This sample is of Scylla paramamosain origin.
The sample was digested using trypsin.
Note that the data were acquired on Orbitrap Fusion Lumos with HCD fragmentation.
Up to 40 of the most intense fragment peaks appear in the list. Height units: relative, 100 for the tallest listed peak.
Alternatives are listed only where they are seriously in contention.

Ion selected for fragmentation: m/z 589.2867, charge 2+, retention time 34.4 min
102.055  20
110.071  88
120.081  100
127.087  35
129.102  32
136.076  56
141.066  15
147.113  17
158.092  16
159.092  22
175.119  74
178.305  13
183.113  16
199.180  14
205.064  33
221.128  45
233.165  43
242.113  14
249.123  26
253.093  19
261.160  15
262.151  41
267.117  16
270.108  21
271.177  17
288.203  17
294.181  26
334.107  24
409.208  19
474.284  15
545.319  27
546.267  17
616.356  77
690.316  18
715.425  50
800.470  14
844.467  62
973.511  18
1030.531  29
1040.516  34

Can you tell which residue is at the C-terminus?
Arginine, i.e. R.

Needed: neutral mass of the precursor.
That works out to 1176.559 Da: (m/z − 1.00728) × 2.

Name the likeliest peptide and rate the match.
M(+15.99)GEEVAAWIR (99%)

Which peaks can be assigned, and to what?
175.12	y1
288.20	y2
474.28	y3
545.32	y4
616.36	y5
715.43	y6
844.47	y7
973.51	y8
1030.53	y9
205.06	b2
334.11	b3
158.09	y1-NH3
271.18	y2-NH3
141.07	b2-CH4SO
270.11	b3-CH4SO
102.06	Imm-E
159.09	Imm-W

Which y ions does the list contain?
y1, y2, y3, y4, y5, y6, y7, y8 and y9.